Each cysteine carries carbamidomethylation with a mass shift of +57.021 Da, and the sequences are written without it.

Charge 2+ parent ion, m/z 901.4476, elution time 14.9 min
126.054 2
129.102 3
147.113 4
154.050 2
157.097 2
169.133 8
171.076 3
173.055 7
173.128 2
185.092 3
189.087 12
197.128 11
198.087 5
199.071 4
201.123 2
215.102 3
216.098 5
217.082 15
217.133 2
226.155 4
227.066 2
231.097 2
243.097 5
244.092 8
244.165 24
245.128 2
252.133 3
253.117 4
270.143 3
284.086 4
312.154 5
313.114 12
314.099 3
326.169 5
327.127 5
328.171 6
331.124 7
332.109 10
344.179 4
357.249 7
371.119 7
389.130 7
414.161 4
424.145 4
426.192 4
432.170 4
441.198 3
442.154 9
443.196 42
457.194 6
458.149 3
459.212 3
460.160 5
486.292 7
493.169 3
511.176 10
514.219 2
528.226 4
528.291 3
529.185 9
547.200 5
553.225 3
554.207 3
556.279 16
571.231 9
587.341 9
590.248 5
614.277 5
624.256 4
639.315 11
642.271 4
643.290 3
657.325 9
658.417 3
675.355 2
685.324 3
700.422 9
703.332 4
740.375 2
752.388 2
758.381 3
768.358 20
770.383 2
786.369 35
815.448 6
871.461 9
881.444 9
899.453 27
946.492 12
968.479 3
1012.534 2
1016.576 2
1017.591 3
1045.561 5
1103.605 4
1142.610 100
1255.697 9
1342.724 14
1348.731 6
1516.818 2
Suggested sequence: SEDGASLPVMDLTELPK (confident, 99%)
Mods: none; Formula: C77H128N18O29S; Monoisotopic mass: 1800.8815 Da; Error: -0.5 ppm; Explained intensity: 55%; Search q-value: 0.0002; Measured neutral mass: 1800.881 Da; Residues the ladder does not order: S1-E2
What each peak is:
129.102  y1-H2O
147.113  y1
189.087  a2
198.087  int(GAS-H2O)
199.071  b2-H2O
216.098  int(GAS)
217.082  b2
226.155  y2-H2O
244.092  int(DGA)
244.165  y2
314.099  b3-H2O
326.169  int(LTE-H2O)
328.171  int(PVM)
331.124  int(DGAS)
332.109  b3
344.179  int(LTE)
357.249  y3
371.119  b4-H2O
389.130  b4
432.170  a5
442.154  b5-H2O
443.196  int(PVMD)
460.160  b5
486.292  y4
529.185  b6-H2O
547.200  b6
556.279  int(PVMDL)
587.341  y5
642.271  b7-H2O
657.325  int(PVMDLT)
700.422  y6
815.448  y7
946.492  y8
1045.561  y9
1142.610  y10
1255.697  y11
1342.724  y12

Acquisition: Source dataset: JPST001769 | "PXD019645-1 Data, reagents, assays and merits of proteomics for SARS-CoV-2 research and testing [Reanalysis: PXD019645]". The digesting enzyme was trypsin. Note that the instrument was Orbitrap Fusion Lumos.